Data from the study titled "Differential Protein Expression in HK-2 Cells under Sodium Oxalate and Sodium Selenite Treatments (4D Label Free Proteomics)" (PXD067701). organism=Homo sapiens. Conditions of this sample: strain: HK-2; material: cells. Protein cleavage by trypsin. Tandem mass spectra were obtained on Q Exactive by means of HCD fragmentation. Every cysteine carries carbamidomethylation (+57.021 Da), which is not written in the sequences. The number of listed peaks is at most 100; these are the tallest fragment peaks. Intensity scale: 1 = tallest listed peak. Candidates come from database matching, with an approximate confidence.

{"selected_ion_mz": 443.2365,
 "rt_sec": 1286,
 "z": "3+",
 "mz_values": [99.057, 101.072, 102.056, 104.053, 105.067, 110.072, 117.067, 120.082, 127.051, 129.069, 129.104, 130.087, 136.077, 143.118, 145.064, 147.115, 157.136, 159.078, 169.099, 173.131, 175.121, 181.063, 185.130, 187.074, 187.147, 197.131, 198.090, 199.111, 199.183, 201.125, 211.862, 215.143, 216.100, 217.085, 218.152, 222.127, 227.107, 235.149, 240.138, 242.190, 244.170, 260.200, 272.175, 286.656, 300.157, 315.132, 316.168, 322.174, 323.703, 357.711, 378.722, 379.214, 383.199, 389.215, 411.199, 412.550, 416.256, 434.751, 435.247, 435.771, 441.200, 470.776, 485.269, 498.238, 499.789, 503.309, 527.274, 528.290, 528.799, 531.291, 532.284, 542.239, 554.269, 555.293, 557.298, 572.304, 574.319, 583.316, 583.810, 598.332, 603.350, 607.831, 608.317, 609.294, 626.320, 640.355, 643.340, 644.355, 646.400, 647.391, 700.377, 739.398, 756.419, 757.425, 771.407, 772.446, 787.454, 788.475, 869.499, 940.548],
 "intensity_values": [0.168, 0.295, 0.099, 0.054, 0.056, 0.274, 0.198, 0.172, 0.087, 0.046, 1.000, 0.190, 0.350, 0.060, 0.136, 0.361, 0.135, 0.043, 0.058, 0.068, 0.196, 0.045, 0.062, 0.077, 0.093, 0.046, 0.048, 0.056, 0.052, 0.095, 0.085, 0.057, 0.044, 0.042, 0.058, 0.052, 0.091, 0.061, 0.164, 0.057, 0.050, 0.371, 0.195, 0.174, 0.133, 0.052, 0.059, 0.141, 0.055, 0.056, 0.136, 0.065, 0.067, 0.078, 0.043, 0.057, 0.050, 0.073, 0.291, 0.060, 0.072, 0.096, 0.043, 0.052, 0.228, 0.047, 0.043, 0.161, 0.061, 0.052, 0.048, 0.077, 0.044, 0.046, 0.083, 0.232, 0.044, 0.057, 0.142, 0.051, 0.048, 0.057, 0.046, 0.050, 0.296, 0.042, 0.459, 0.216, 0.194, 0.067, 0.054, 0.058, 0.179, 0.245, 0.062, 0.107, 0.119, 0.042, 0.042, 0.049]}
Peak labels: 175.12 -> y1; 272.18 -> y2; 572.30 -> y4; 286.66 -> y4^2; 643.34 -> y5; 322.17 -> y5^2; 756.42 -> y6; 378.72 -> y6^2; 869.50 -> y7; 435.25 -> y7^2; 940.55 -> y8; 470.78 -> y8^2; 528.29 -> y9^2; 145.06 -> b2; 626.32 -> y5-NH3; 739.40 -> y6-NH3; 583.32 -> y10-H2O^2; 583.81 -> y10-NH3^2; 127.05 -> b2-H2O; 554.27 -> b6-H2O; 117.07 -> a2; 300.16 -> int(DAL); 315.13 -> int(QDA); 101.07 -> Imm-Q; 110.07 -> Imm-H; 136.08 -> Imm-Y
Leading candidate: GSQDALIAHYPR (secure, 99%)
Molecular formula: C58H90N18O18
Calculated mass: 1326.6680 Da
Backbone bonds with an ion: 9 of 11
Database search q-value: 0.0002
Protein match: Splicing factor 3B subunit 1 (SF3B1, O75533)
Residues: 1275-1286
Protein's organism: Homo sapiens
Peptide ends: one end was not made by the enzyme
Residues whose order the peaks leave open: G1-S2, H9-Y10